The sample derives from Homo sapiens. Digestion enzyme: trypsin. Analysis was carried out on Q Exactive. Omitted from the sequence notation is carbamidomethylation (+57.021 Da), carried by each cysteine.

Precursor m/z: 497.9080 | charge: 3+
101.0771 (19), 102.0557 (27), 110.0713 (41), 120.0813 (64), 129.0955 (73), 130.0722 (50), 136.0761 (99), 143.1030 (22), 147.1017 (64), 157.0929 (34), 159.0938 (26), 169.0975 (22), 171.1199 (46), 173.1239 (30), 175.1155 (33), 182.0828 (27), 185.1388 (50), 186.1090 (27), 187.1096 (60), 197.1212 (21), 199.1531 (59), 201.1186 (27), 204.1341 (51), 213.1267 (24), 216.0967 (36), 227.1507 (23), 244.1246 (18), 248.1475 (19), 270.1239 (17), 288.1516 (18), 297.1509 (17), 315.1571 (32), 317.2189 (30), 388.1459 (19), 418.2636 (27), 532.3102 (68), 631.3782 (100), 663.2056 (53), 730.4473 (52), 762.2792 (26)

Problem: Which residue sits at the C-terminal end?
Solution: Lysine, i.e. K.

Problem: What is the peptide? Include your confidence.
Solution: SGENCDVVVNTLGK, probability 99%

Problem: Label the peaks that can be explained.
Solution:
ion	m/z
Imm-E	102.06
y(2)-NH3	187.11
y(2)	204.13
y(3)	317.22
b(4)	388.15
y(4)	418.26
y(5)	532.31
y(6)	631.38
b(6)	663.21
y(7)	730.45
b(7)	762.28

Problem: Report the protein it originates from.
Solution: Polymeric immunoglobulin receptor (PIGR, P01833), residues 275 to 288.

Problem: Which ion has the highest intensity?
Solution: The peak at m/z 631.3782 is y(6): the last 6 residues (VNTLGK), charge 1+.